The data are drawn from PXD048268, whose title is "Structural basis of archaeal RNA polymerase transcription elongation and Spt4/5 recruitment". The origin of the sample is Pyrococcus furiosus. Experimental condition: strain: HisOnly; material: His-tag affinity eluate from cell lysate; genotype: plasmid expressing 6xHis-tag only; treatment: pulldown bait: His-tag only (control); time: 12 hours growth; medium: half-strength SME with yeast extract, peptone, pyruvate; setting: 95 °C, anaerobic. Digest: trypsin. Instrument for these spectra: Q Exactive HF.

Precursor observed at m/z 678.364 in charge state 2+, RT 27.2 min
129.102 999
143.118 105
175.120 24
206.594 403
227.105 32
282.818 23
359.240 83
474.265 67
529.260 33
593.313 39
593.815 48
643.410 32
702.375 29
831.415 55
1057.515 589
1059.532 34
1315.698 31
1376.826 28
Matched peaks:
1057.52 y9
143.12 a2
359.24 y3
474.27 y4
831.42 y7
593.82 y10++ isotope
593.31 y10++
529.26 y9++
702.38 y6
175.12 y1
Assignment: AVKPEELDDALR (confidence 0.99)
Modifications: none
Theoretical neutral mass: 1354.7092 Da
Intensity explained: 40%
Bond coverage: 7 of 11
Precursor neutral mass: 1354.713 Da